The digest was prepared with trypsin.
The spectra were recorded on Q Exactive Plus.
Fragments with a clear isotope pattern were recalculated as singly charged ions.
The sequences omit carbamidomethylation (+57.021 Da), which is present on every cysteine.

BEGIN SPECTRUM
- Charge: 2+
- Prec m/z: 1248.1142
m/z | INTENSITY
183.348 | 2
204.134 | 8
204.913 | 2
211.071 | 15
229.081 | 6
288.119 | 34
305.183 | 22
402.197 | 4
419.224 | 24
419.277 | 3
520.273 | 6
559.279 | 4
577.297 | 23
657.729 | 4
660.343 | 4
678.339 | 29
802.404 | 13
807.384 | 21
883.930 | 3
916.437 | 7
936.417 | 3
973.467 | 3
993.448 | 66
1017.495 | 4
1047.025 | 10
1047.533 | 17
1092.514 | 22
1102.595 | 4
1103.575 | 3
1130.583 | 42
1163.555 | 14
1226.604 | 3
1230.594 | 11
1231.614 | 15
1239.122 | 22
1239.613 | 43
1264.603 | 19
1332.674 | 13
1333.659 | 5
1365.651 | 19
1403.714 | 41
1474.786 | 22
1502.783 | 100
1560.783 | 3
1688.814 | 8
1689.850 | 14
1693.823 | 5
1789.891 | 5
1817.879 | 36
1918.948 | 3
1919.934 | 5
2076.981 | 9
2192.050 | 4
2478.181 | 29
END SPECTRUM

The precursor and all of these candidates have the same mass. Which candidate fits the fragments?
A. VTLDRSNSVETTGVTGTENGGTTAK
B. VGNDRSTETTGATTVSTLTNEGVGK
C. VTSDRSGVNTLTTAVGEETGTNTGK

C, VTSDRSGVNTLTTAVGEETGTNTGK. Count of matched b and y ions: 1 for A, 1 for B and 27 for C.

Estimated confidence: 0.99
Peak annotations:
y2: 204.134
y3: 305.183
y4: 419.224
y5: 520.273
y6: 577.297
y7: 678.339
y8: 807.384
y9: 936.417
y10: 993.448
y11: 1092.514
y12: 1163.555
y13: 1264.603
y14: 1365.651
y17: 1693.823
y21++: 1047.025
b5: 559.279
b8: 802.404
b9: 916.437
b10: 1017.495
b11: 1130.583
b12: 1231.614
b13: 1332.674
b14: 1403.714
b15: 1502.783
b18: 1817.879
b19: 1918.948
b21: 2076.981
y4-NH3: 402.197
y20-NH3: 1919.934
a15: 1474.786
a18: 1789.891
precursor-H2O++: 1239.122
precursor-NH3++: 1239.613
internal-ETG: 288.119
y21++ isotope: 1047.533